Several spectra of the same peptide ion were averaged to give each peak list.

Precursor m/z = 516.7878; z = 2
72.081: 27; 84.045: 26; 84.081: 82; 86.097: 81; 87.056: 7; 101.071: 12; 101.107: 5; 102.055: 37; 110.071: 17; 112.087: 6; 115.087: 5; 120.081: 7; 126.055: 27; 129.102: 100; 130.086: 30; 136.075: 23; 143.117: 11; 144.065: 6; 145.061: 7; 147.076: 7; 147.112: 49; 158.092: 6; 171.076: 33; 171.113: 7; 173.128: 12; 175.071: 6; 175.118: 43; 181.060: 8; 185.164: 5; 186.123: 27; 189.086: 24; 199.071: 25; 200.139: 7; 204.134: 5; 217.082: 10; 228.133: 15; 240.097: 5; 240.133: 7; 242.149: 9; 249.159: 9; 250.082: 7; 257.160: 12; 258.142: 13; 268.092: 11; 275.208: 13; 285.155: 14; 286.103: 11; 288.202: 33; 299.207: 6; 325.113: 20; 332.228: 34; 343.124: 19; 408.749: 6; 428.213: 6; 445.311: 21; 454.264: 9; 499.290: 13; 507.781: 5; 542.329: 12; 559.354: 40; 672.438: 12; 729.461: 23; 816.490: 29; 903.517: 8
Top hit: ESSGLNLGKK
How sure: 99%
Elemental formula: C43H77N13O16
Theoretical neutral mass: 1031.5611 Da
Order not fixed by the main ion series: none
Peak identities:
m/z 84.05: immonium E-H2O
m/z 84.08: immonium K-NH3
m/z 86.10: immonium L/I
m/z 87.06: immonium N
m/z 101.11: immonium K
m/z 102.06: a1
m/z 129.10: y1-H2O
m/z 130.09: y1-NH3
m/z 143.12: int(GL-CO)
m/z 145.06: int(SG)
m/z 147.08: int(SS-CO)
m/z 147.11: y1
m/z 171.11: int(GL)
m/z 175.07: int(SS)
m/z 186.12: int(GK)
m/z 189.09: a2
m/z 199.07: b2-H2O
m/z 200.14: int(LN-CO)
m/z 217.08: b2
m/z 228.13: int(LN)
m/z 240.13: int(SGL-H2O)
m/z 258.14: int(SGL)
m/z 275.21: y2
m/z 285.16: int(GLN)
m/z 286.10: b3-H2O
m/z 299.21: int(LGK)
m/z 332.23: y3
m/z 343.12: b4-H2O
m/z 408.75: y8++
m/z 445.31: y4
m/z 507.78: precursor-H2O++
m/z 542.33: y5-NH3
m/z 559.35: y5
m/z 672.44: y6
m/z 729.46: y7
m/z 816.49: y8
m/z 903.52: y9

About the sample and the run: The sample material stems from Mus musculus. Dissociation method: HCD.